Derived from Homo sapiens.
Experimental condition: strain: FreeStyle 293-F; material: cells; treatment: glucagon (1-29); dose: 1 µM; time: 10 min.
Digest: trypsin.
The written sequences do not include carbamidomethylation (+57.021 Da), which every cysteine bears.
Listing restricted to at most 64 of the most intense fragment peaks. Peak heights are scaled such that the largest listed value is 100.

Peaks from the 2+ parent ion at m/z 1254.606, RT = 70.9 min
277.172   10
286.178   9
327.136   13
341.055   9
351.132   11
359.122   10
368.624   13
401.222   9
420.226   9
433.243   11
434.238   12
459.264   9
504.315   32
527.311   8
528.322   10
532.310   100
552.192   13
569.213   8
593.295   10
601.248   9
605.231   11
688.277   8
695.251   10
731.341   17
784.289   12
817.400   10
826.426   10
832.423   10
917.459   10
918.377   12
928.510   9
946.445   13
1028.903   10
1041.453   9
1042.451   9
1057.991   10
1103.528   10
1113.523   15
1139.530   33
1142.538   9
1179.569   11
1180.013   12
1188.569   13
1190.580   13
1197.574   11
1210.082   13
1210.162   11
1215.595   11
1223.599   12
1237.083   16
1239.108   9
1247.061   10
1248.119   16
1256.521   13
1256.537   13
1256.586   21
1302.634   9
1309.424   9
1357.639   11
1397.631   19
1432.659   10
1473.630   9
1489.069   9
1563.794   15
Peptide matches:
#1 ITAFVPNDGCLNFIEENDEVLV: 90%
PTMs: only the fixed ones
Molecular formula: C111H170N26O38S
Intensity explained: 22%
From protein: Small ribosomal subunit protein uS12 (RPS23, P62266)
Protein positions: 81-102
Protein's organism: Homo sapiens
Precursor neutral mass: 2507.197 Da
Termini: one end was not made by the enzyme
Order not fixed by the main ion series: I1-A3, P6-L11, F13-I14, E16-V22
Fragment assignments:
y7+	817.400
y8+	946.445
b3+	286.178
b4+	433.243
b5+	532.310
b11+	1188.569
b12+	1302.634
b13-NH3+	1432.659
internal END	359.122